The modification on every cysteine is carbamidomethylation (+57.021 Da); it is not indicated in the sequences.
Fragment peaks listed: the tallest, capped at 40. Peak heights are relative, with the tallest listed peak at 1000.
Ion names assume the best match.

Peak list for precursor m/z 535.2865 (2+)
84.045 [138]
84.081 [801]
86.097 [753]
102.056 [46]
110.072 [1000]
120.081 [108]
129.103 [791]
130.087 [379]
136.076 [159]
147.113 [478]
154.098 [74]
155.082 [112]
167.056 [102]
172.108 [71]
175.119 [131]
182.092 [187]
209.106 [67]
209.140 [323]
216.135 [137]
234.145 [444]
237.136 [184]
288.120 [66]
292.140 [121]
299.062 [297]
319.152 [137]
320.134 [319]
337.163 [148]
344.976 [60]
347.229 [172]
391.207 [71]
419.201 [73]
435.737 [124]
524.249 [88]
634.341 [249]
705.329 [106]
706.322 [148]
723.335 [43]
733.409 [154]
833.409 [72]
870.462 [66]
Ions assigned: y1 = 147.113 | y2 = 234.145 | y3 = 347.229 | y6 = 634.341 | y7 = 733.409 | y8 = 870.462 | y8++ = 435.737 | b3 = 337.163 | b7 = 723.335 | y1-H2O = 129.103 | y1-NH3 = 130.087 | y2-H2O = 216.135 | b2-H2O = 182.092 | b3-H2O = 319.152 | b3-NH3 = 320.134 | b4-NH3 = 419.201 | b7-H2O = 705.329 | b7-NH3 = 706.322 | a2 = 172.108 | internal-HV-CO = 209.140 | internal-HV = 237.136 | internal-SAE = 288.120 | imm E-H2O = 84.045 | imm K-NH3 = 84.081 | imm L/I = 86.097 | imm E = 102.056 | imm H = 110.072
Peptide: QAHVSAELSK (firm)
Mass error: +1.9 ppm | Bonds covered: 6 of 9 | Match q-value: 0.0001 | Order taken from the database: Q1-A2, S5-E7

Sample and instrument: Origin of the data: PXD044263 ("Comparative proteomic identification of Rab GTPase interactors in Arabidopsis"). The sample under study is from Arabidopsis thaliana. The protease used was trypsin. These spectra were measured on Q Exactive.